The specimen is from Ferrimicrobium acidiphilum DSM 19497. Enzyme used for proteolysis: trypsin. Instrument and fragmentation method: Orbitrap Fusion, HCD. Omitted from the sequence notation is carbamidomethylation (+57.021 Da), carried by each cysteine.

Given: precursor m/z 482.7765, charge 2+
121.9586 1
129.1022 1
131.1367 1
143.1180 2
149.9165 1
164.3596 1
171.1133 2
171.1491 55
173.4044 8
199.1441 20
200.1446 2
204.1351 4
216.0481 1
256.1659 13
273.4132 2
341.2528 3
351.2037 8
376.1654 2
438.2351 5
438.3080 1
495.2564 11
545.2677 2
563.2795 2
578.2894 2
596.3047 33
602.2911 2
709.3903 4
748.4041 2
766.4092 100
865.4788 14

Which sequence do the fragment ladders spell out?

With m/z 482.7765 and charge 2+, the precursor has a neutral mass of 963.538 Da.

With water plus a proton (19.018) as the starting point, the y ladder from the C-terminus reads:
y2 204.1351: +185.1173 = a gap that fits G + K (order open)
y3 351.2037: +147.0686 = F
y4 438.2351: +87.0314 = S
y5 495.2564: +57.0213 = G
y6 596.3047: +101.0483 = T
y7 709.3903: +113.0856 = L/I
y8 766.4092: +57.0189 = G
y9 865.4788: +99.0696 = V
Gap from the last y ion to MH+: 99.07 = V

b series | from N-terminus | start H+ (1.007):
b2 199.1441: +198.1368 = maybe V + V
b3 256.1659: +57.0218 = G

These steps get as far as VVGLTGSF(185.1173 Da), leaving the gaps open. L is written for L/I.

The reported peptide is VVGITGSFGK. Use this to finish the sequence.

185.1173: GK, 185.116 by calculation
Peptide mass: 963.539 Da (calculated).

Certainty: near certain, 99%
Assigned peaks: {"766.4092": "y8", "171.1491": "a2", "596.3047": "y6", "199.1441": "b2", "865.4788": "y9", "256.1659": "b3", "495.2564": "y5", "351.2037": "y3", "438.2351": "y4", "709.3903": "y7", "204.1351": "y2", "578.2894": "y6-H2O", "748.4041": "y8-H2O", "171.1133": "GI internal", "143.1180": "GI-CO internal", "129.1022": "y1-H2O"}